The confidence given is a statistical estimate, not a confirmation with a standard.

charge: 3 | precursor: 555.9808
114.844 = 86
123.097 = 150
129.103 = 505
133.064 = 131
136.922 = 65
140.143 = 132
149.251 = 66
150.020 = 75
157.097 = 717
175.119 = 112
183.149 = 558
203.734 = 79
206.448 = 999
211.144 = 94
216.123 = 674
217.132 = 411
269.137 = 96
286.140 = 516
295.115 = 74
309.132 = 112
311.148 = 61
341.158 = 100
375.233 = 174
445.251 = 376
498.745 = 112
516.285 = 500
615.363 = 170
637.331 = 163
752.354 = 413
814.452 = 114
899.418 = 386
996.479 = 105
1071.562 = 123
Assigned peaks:
y1	175.119
y4	445.251
y5	516.285
y6	615.363
y8	814.452
b2	157.097
b3	286.140
a2	129.103
Match: GVEVPISGIAQVAGVNR
How sure: fairly high
Elemental formula: C72H124N22O23
Calculated mass: 1664.9210 Da
Share of listed intensity explained: 36%
Bond coverage: 7 of 16
Source protein: Regulator of amino acid metabolism, contains ACT domain protein (PFDSM3638_01350, A0A5C0XN61)
Protein's organism: Pyrococcus furiosus
Neutral mass: 1664.921 Da
Order not shown by the fragments: G1-V2, V4-I9, A10-Q11, G14-N16

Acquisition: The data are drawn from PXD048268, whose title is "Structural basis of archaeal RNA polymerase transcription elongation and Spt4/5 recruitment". The biological source of the sample is Pyrococcus furiosus. The sample: strain: HisOnly; material: His-tag affinity eluate from cell lysate; genotype: plasmid expressing 6xHis-tag only; treatment: pulldown bait: His-tag only (control); time: 12 hours growth; medium: half-strength SME with yeast extract, peptone, pyruvate; setting: 95 °C, anaerobic. Digestion of the proteins employed trypsin. Instrument | Q Exactive HF.